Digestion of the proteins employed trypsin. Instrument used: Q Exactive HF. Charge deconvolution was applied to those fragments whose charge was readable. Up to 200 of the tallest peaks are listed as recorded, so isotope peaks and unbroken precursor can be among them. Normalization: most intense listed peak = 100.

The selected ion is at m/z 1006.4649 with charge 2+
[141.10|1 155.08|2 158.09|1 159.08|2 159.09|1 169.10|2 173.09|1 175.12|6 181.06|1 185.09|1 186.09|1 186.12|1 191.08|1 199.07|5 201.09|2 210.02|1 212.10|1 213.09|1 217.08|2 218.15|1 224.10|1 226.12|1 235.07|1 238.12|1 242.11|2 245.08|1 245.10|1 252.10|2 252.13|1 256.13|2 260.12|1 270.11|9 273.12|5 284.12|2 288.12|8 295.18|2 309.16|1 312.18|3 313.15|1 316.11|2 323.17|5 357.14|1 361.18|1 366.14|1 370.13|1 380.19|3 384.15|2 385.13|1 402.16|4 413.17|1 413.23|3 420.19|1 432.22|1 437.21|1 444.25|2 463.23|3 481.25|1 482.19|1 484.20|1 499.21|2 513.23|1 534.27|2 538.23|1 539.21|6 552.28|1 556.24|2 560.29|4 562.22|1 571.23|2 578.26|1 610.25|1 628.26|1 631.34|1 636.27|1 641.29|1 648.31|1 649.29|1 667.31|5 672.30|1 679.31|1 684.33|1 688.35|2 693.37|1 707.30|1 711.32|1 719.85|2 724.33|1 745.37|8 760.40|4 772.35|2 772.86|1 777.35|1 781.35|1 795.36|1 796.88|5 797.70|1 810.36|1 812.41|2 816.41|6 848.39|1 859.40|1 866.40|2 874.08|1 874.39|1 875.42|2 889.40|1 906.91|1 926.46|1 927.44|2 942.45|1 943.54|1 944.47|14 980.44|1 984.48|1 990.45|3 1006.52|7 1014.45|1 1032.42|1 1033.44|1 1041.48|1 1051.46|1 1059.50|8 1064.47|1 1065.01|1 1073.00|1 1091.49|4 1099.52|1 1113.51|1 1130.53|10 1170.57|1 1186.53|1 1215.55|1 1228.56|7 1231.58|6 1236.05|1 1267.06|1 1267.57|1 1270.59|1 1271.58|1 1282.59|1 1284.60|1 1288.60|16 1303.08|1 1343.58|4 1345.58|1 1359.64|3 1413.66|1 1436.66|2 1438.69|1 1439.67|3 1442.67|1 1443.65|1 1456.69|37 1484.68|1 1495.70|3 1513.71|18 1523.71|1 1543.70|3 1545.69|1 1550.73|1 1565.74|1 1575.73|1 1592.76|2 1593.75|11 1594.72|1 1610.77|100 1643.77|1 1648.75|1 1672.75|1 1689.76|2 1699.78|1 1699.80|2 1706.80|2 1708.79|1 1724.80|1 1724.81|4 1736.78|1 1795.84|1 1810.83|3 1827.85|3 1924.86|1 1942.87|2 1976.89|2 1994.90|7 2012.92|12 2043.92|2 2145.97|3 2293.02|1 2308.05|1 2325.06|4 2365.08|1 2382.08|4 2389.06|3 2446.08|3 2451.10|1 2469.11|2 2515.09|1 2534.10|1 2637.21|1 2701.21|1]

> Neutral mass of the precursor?
2010.915 Da, obtained as 2 × (m/z − 1.00728).

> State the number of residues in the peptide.
The peptide has 21 residues.

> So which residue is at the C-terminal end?
Arginine (R)

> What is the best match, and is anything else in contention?
[Acetyl]-SSANPGPAGTADQAGGAFTHR
Estimated confidence: 99%

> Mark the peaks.
ion	m/z
internal PA-CO	141.10
internal PG	155.08
y1-NH3	158.09
internal SA	159.08
internal PA	169.10
internal TA	173.09
y1	175.12
internal AN	186.09
b2-H2O	199.07
internal NP	212.10
b2	217.08
internal GPA	226.12
internal PGP	252.13
a3	260.12
b3-H2O	270.11
internal SAN	273.12
b3	288.12
y2	312.18
internal PGPA	323.17
internal PGPAG	380.19
b4-H2O	384.15
b4-NH3	385.13
b4	402.16
y3	413.23
b5-NH3	482.19
b5	499.21
internal PAGTAD	513.23
b6-H2O	538.23
b6-NH3	539.21
b6	556.24
y4	560.29
y5	631.34
y6	688.35
b8-NH3	707.30
y15-H2O^2	719.85
b8	724.33
y7	745.37
b9	781.35
y17-H2O^2	796.88
y8	816.41
y9-H2O	926.46
y9-NH3	927.44
y9	944.47
y10-H2O	1041.48
y10	1059.50
y11-NH3	1113.51
y11	1130.53
y12	1231.58
y13-H2O	1270.59
y13-NH3	1271.58
y13	1288.60
y14	1359.64
y15-H2O	1438.69
y15-NH3	1439.67
y15	1456.69
y16-H2O	1495.70
y16	1513.71
y17-H2O	1592.76
y17-NH3	1593.75
y17	1610.77
y18-H2O	1706.80
y18	1724.81
y19	1795.84

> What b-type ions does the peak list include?
b2, b3, b4, b5, b6, b8 and b9.

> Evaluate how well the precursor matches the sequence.
The error is +0.4 ppm, given a calculated m/z of 1006.4645.

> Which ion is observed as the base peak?
For m/z 1610.77, the assignment is y17: the last 17 residues (PGPAGTADQAGGAFTHR), charge 1+.